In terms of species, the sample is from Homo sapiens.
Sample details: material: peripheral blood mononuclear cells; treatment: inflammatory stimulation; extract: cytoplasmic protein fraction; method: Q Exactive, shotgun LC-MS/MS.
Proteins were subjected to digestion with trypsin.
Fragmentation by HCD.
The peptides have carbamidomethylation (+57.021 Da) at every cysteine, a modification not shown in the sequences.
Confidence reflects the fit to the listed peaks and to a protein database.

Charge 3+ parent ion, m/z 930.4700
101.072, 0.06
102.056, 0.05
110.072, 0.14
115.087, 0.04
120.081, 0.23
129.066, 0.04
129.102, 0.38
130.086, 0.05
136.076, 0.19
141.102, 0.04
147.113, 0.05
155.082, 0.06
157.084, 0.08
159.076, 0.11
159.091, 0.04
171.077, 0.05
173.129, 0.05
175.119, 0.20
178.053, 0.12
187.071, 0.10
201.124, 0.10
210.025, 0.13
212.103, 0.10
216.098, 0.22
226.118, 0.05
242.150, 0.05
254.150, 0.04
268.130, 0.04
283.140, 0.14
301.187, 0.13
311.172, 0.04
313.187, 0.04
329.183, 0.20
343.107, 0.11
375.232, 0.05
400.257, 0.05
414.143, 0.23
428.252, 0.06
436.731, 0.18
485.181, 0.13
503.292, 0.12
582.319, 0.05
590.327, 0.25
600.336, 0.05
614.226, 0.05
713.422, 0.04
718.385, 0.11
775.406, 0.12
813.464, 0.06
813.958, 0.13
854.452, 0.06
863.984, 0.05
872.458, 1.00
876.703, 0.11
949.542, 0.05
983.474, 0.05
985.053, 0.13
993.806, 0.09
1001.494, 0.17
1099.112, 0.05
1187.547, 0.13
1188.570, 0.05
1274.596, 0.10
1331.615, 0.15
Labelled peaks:
| m/z | ion |
|---|---|
| 872.46 | y9 |
| 590.33 | y6 |
| 216.10 | b3 |
| 175.12 | y1 |
| 329.18 | b4 |
| 436.73 | y9(2+) |
| 1001.49 | y10 |
| 1331.62 | y14 |
| 283.14 | int(PGQ) |
| 1187.55 | y12 |
| 301.19 | a4 |
| 503.29 | y5 |
| 775.41 | y8 |
| 159.08 | b2 |
| 718.39 | y7 |
| 201.12 | int(VT) |
| 1274.60 | y13 |
| 187.07 | int(GE) |
| 155.08 | int(PG) |
| 854.45 | y9-H2O |
| 101.07 | immonium Q |
| 428.25 | b5 |
| 375.23 | y3 |
| 582.32 | b7-H2O |
| 102.06 | immonium E |
| 173.13 | int(VT-CO) |
| 242.15 | int(LQ) |
| 400.26 | a5 |
| 600.34 | b7 |
| 983.47 | y10-H2O |
| 311.17 | b4-H2O |
| 713.42 | b8 |
| 129.07 | int(GA) |
| 313.19 | int(ALQ) |
Best candidate: TGGLVTALQGAGTVTMGSGEEPGQSGASLR, probability 0.90
Molecular formula: C114H193N35O44S
Precursor mass error: +7.9 ppm
Explained intensity: 59%
Backbone bonds with an ion: 17 of 29
Protein: Protein mono-ADP-ribosyltransferase PARP10 (PARP10, Q53GL7)
Residues: 280-309